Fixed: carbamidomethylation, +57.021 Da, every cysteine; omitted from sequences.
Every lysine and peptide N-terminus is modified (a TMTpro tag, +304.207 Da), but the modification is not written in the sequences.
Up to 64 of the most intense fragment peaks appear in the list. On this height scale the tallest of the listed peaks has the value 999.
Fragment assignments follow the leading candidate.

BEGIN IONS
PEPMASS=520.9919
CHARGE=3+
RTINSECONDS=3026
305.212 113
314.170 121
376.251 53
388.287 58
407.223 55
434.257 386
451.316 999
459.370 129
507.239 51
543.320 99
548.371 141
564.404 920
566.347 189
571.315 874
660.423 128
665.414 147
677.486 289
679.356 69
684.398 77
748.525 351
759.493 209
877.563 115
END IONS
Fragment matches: y1 +K (451.316) | y2 +L (564.404) | y3 +L (677.486) | y4 +A (748.525) | y5 +E (877.563) | b1 +E (434.257) | b2 +H (571.315) | b3 +L (684.398) | b4++ +E (407.223) | a2 (543.320) | internal-LEA (314.170) | tag ion (305.212)
Best hit: EHLEALLK
P(correct): 0.99
Other contenders: n/a
Formula: C59[13C]14H123N13[15N]4O19 | Theoretical neutral mass: 1559.9532 Da | Error: +0.4 ppm | Explained intensity: 79% | Protein: Conserved oligomeric Golgi complex subunit 6 (COG6, Q9Y2V7) | Position in protein: 324-331 | Protein's organism: Homo sapiens | Precursor neutral mass: 1559.954 Da | Order not shown by the fragments: none

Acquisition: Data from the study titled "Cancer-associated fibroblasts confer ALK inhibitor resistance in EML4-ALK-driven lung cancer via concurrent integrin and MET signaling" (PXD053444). Taxon: Homo sapiens. Experimental condition: run type: fraction series; extract: whole proteome (no phospho-enrichment); tmt channels: vehicle (DMSO) or ALK inhibitor (AL1), monoculture or coculture with fibroblasts, 4 replicates each; fraction: 17. Cleavage enzyme: trypsin. The mass spectrometer used for acquisition was Q Exactive.